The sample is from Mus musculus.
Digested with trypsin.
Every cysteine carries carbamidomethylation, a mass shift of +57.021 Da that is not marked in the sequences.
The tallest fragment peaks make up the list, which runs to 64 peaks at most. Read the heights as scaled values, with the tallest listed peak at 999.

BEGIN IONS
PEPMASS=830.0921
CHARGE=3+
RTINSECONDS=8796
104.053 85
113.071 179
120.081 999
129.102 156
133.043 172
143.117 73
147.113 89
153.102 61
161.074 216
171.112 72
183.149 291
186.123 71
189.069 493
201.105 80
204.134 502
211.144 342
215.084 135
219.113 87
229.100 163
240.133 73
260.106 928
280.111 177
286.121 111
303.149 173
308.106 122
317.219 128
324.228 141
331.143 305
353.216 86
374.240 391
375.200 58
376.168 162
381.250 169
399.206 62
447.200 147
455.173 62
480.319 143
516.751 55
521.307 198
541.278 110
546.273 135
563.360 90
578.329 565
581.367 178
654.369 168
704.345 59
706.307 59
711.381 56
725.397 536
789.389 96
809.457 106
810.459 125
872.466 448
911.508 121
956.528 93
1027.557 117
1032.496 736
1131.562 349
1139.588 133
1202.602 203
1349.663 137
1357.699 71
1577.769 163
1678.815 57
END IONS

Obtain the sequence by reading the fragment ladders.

Precursor m/z 830.0921 at 3+ works out to 2487.254 Da neutral mass.

Reading the y ions from the C-terminus, with water plus a proton (19.018) as the start:
y1 147.113: +128.095 = K
y2 204.134: +57.021 = G
y3 317.219: +113.085 = L/I
y4 374.240: +57.021 = G
y5 521.307: +147.067 = F
y6 578.329: +57.022 = G
y7 725.397: +147.068 = F
y8 872.466: +147.069 = F
y9 1032.496: +160.030 = C(+57.02)
y10 1131.562: +99.066 = V
y11 1202.602: +71.040 = A
y12 1349.663: +147.061 = F
y14 1577.769: +228.106 = a gap consistent with D + L/I, or E + V, or M + P
y15 1678.815: +101.046 = T
Remaining mass between the last y ion and MH+: 809.45 = a stretch that the mass alone does not identify

b ladder, read from the N-terminal end, beginning with a proton (1.007):
b2 189.069: +188.062 = a gap consistent with G + M, or S + T
b3 260.106: +71.037 = A
b4 331.143: +71.037 = A
b6 541.278: +210.135 = a gap consistent with L/I + P
b7 654.369: +113.091 = L/I
b8 711.381: +57.012 = G
b9 810.459: +99.078 = V
b10 911.508: +101.049 = T
b12 1139.588: +228.080 = a gap consistent with M + P, or N + N
b14 1357.699: +218.111 = a gap consistent with A + F

So far the sequence reads (188.062 Da)AA(210.135 Da)LGVT(228.080 Da)FAVCFFGFGLGK, with masses in place of the unread parts. Leu and Ile weigh the same, so both are written L.

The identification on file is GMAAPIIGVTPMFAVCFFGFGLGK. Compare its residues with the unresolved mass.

188.062: GM, 188.062 by calculation
210.135: PI, 210.137 by calculation
228.080: PM, 228.093 by calculation
Total: 2487.252 Da calculated, 2487.254 Da from the precursor.

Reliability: 0.99
What each peak is: 104.053 [imm(M)] | 120.081 [imm(F)] | 129.102 [y1-H2O] | 133.043 [imm(C(cam))] | 143.117 [IG-CO internal] | 147.113 [y1] | 161.074 [a2] | 171.112 [IG internal] | 183.149 [PI-CO internal] | 186.123 [y2-H2O] | 189.069 [b2] | 201.105 [PM-CO internal] | 204.134 [y2] | 211.144 [PI internal] | 219.113 [FA internal] | 229.100 [PM internal] | 240.133 [AAP internal] | 260.106 [b3] | 280.111 [CF-CO internal] | 303.149 [a4] | 308.106 [CF internal] | 317.219 [y3] | 324.228 [PII internal] | 331.143 [b4] | 353.216 [AAPI internal] | 374.240 [y4] | 375.200 [GFGL internal] | 376.168 [PMF internal] | 381.250 [PIIG internal] | 455.173 [CFF internal] | 480.319 [PIIGV internal] | 516.751 [y9++] | 521.307 [y5] | 541.278 [b6] | 546.273 [PMFAV internal] | 578.329 [y6] | 581.367 [PIIGVT internal] | 654.369 [b7] | 706.307 [PMFAVC internal] | 711.381 [b8] | 725.397 [y7] | 789.389 [y14++] | 810.459 [b9] | 872.466 [y8] | 911.508 [b10] | 1032.496 [y9] | 1131.562 [y10] | 1139.588 [b12] | 1202.602 [y11] | 1349.663 [y12] | 1357.699 [b14] | 1577.769 [y14] | 1678.815 [y15]